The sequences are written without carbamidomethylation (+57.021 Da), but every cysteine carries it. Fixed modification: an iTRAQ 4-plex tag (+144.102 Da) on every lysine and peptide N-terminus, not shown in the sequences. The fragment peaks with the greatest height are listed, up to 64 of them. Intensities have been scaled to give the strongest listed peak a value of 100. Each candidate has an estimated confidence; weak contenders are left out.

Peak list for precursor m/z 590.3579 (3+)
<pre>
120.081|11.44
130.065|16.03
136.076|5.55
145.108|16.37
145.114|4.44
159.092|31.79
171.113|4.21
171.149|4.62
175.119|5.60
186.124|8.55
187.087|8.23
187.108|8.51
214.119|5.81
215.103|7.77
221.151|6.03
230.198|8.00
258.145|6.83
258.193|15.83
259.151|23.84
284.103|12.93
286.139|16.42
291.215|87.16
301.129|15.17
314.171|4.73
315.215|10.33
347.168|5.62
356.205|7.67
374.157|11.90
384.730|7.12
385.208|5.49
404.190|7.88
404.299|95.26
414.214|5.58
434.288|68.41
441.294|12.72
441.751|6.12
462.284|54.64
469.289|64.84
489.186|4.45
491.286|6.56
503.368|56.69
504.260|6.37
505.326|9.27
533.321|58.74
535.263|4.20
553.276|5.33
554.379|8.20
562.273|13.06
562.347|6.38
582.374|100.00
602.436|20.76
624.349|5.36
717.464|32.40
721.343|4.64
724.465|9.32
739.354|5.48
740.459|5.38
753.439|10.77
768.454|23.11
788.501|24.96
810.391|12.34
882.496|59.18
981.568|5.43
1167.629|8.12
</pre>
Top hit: NPILWNVADVVIK
P(correct): 99%
Competing matches: nothing close
Modifications: only the fixed ones; Elemental formula: C78[13C]6H137N19[15N]2O20; Calculated monoisotopic mass: 1768.0491 Da; Intensity explained: 64%; Bond coverage: 12 of 12; Protein match: Dolichyl-diphosphooligosaccharide--protein glycosyltransferase subunit 2 (Rpn2, Q9DBG6); Protein's organism: Mus musculus; Neutral mass: 1768.052 Da
Labelled peaks: {"y1": 291.215, "y2": 404.299, "y3": 503.368, "y4": 602.436, "y5": 717.464, "y6": 788.501, "b1": 259.151, "b2": 356.205, "b3": 469.289, "b4": 582.374, "b5": 768.454, "b6": 882.496, "b7": 981.568, "b9": 1167.629, "a3": 441.294, "a4": 554.379, "a5": 740.459, "VA internal": 171.113, "NV-CO internal": 186.124, "DV-CO internal": 187.108, "NV internal": 214.119, "DV internal": 215.103, "VAD internal": 286.139, "WN internal": 301.129, "DVV internal": 314.171, "VADV internal": 385.208, "LWN internal": 414.214, "PILWN internal": 624.349, "imm W": 159.092, "intact tag": 145.108}

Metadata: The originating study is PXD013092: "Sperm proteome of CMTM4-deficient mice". Taxonomy: Mus musculus. Sample details: material: sperm; itraq mix: Cmtm4 knockout and wild type. Proteolysis was carried out with trypsin. Spectra from Q Exactive.